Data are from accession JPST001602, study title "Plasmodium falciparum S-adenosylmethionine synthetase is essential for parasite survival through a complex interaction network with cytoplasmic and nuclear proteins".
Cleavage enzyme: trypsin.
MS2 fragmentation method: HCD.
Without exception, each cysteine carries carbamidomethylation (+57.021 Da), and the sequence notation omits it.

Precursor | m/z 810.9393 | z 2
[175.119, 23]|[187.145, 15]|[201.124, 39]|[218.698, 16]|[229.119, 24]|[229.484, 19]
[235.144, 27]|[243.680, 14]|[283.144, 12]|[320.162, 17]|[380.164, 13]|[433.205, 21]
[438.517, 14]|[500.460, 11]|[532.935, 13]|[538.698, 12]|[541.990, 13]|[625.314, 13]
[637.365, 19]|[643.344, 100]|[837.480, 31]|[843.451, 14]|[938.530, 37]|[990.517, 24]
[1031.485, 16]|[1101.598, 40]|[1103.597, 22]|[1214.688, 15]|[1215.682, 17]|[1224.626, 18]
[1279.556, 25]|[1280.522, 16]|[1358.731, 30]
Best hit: VYGSLYTSLFTTLR
How sure: firm, 99%
Next best: none close
Modified residues: none
Elemental formula: C76H117N17O22
Calculated mass: 1619.8559 Da
Precursor error: +5.0 ppm
Bonds covered: 8 of 13
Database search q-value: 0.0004
Order not fixed by the main ion series: V1-Y2, S8-L9, F10-L13
Peak annotations: 175.119 y1; 235.144 a2; 320.162 b3; 637.365 y5; 837.480 y7; 938.530 y8; 1101.598 y9; 1214.688 y10; 1215.682 y10 iso1; 1358.731 y12